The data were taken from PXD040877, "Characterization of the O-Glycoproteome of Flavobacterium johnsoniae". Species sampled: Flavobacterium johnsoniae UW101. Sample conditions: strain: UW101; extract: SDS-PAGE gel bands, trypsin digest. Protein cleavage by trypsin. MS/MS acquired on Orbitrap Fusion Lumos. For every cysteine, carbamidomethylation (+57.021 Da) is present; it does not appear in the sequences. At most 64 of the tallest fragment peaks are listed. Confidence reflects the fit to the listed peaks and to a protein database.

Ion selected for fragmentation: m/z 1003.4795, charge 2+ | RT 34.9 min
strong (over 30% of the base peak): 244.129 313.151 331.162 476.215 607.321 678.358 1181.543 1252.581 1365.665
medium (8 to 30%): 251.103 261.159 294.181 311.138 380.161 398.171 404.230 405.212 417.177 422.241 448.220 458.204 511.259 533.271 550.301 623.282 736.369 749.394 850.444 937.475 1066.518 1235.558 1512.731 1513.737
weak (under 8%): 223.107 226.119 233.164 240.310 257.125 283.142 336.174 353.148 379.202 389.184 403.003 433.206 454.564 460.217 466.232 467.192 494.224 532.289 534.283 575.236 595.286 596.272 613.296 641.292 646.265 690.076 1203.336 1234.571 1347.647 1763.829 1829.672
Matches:
1) SK[Formyl]SYFIADESTAAGQQFK [medium]
2) [Formyl]-SKSYFIADESTAAGQQFK [very low]
These differ only in where the modification sits.
From protein: Hypothetical lipoprotein (Fjoh_5006, A5F9W8)
Fragment assignments for the first candidate:
294.18,y2
422.24,y3
550.30,y4
607.32,y5
678.36,y6
749.39,y7
850.44,y8
937.48,y9
1066.52,y10
1181.54,y11
1252.58,y12
1365.67,y13
1512.73,y14
244.13,b2
331.16,b3
494.22,b4
641.29,b5
404.23,y3-H2O
405.21,y3-NH3
532.29,y4-H2O
533.27,y4-NH3
1234.57,y12-H2O
1235.56,y12-NH3
1347.65,y13-H2O
226.12,b2-H2O
313.15,b3-H2O
476.22,b4-H2O
623.28,b5-H2O
736.37,b6-H2O
466.23,a4
613.30,a5
223.11,int SY-CO
233.16,int FI-CO
251.10,int SY
257.13,int QQ
261.16,int FI
283.14,int YF-CO
311.14,int YF
380.16,int SYF-H2O
398.17,int SYF
511.26,int SYFI
1513.74,y14 13C